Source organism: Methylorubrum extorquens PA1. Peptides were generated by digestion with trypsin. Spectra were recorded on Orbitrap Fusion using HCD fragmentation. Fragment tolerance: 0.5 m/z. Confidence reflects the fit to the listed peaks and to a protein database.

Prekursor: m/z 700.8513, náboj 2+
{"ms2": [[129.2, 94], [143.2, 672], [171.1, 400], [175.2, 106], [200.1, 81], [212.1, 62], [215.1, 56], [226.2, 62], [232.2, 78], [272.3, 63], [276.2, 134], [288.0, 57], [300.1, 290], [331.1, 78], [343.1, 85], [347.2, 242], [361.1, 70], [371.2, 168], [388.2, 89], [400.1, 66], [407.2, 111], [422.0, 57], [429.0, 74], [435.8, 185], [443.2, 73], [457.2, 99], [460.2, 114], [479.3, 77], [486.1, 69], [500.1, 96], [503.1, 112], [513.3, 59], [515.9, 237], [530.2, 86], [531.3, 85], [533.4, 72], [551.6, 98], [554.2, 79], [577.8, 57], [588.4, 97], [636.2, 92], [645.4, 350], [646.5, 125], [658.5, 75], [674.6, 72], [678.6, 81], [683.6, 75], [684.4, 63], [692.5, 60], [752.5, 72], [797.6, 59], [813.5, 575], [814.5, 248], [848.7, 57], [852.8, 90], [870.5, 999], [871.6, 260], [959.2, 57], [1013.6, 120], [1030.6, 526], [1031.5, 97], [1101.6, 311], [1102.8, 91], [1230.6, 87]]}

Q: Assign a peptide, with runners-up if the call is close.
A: GIEAC[+57.0215]GPAGQLATR - 99%

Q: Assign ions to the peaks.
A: y9 at 870.5, a2 at 143.2, y8 at 813.5, y10 at 1030.6, b2 at 171.1, y6 at 645.4, y11 at 1101.6, b3 at 300.1, y9 iso1 at 871.6, y8 iso1 at 814.5, y3 at 347.2, y10^2+ at 515.9, y9^2+ at 435.8, b4 at 371.2, y2 at 276.2, y6 iso1 at 646.5, y10-17 at 1013.6, y4 at 460.2, y8^2+ at 407.2, y1 at 175.2, y11^2+ at 551.6, y5 at 588.4, y10 iso1 at 1031.5, y11 iso1 at 1102.8, y12 at 1230.6, b5 at 531.3, a3 at 272.3, b5-18 at 513.3

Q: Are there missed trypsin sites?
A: The peptide contains none.

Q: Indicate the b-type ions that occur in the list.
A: b2, b3, b4 and b5.

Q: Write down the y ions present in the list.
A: y1, y2, y3, y4, y5, y6, y8, y9, y10, y11 and y12.